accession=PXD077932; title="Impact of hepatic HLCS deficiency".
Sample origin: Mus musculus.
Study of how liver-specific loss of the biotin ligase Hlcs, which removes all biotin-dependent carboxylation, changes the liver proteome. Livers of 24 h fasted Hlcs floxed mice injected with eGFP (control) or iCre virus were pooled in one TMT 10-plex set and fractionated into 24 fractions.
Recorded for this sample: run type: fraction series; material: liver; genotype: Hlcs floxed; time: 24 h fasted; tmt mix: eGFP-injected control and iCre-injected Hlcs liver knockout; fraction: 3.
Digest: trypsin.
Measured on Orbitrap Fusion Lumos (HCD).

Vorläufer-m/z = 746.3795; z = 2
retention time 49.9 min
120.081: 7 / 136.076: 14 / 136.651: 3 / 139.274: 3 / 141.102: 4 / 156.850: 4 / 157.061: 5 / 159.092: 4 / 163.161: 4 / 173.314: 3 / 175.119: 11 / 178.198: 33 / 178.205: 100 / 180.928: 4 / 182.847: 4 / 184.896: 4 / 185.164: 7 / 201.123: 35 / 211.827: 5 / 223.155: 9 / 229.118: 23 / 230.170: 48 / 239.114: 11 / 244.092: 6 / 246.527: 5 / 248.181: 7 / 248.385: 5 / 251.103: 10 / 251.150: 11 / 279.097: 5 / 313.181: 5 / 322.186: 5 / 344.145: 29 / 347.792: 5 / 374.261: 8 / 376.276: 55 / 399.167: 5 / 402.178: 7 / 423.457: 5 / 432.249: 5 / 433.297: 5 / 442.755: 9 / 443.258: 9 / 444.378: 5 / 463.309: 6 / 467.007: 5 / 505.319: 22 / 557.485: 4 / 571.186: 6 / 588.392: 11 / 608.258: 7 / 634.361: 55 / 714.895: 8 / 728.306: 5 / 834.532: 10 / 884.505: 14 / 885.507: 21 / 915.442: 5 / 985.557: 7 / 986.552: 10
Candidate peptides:
* DLDYTHLEEK(tmt), probability 99%
Elemental formula: C63[13C]4H103N14[15N]O23 | Error: -0.8 ppm | Explained intensity: 45% | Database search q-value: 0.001 | Protein's organism: Mus musculus | Measured neutral mass: 1490.744 Da
Assignments: {"376.28": "y1", "505.32": "y2", "634.36": "y3", "884.51": "y5", "442.76": "y5++", "985.56": "y6", "229.12": "b2", "344.15": "b3", "608.26": "b5", "201.12": "a2", "402.18": "internal YTH", "136.08": "Y immonium", "230.17": "cleaved tag", "443.26": "y5++ M+1"}